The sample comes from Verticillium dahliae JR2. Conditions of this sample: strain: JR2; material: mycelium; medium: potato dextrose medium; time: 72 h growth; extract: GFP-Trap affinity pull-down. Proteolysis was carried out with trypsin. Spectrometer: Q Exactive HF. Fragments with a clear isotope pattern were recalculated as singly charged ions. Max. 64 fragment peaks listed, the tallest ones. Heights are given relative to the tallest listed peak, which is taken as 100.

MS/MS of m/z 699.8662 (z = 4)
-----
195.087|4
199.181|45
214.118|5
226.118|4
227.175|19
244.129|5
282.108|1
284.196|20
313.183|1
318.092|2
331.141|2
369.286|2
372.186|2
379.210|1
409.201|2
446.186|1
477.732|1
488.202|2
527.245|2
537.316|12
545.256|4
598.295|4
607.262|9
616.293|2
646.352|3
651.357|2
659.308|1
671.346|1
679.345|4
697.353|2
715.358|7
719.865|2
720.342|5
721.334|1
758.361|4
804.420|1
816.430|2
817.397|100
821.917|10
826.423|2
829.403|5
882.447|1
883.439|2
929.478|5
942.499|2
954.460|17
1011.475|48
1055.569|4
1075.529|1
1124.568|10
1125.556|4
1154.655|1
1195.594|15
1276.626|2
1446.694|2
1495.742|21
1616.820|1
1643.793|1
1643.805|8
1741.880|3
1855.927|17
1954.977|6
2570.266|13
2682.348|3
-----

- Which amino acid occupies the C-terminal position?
  Residue: arginine (R).

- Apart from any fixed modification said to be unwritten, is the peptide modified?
  Yes. Present: carbamidomethylation on C24.

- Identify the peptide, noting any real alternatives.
  ILGLSDDKVNVFGGSVAIGHPLGC(cam)SGAR
Match confidence: 99%

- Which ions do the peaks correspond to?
  * 817.397 = y8+
* 1011.475 = y10+
* 199.181 = a2+
* 1495.742 = y16+
* 284.196 = b3+
* 227.175 = b2+
* 954.460 = y9+
* 1855.927 = y19+
* 1195.594 = y12+
* 2570.266 = y26+
* 821.917 = y17++
* 1124.568 = y11+
* 607.262 = y6+
* 1954.977 = y20+
* 244.129 = int(DK)
* 720.342 = y7+
* 214.118 = int(VN)
* 598.295 = y12++
* 195.087 = int(GH)
* 1055.569 = b10+
* 1741.880 = y18+
* 651.357 = b12++
* 318.092 = int(SDD)
* 1276.626 = y26-H2O++
* 719.865 = y15++
* 331.141 = int(LGC(cam))
* 409.201 = y8++
* 379.210 = int(AIGH)
* 446.186 = int(SDDK)
* 1154.655 = b11+
* 671.346 = b13-NH3++
* 477.732 = y9++

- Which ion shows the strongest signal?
  m/z 817.397 is identified as y8+, representing the last 8 residues (PLGCSGAR), charge 1+.

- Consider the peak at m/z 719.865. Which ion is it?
  The ion y15++ gives the peak at m/z 719.865; it corresponds to the last 15 residues (GSVAIGHPLGCSGAR), charge 2+.

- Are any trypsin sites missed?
  After K8; 1 in total.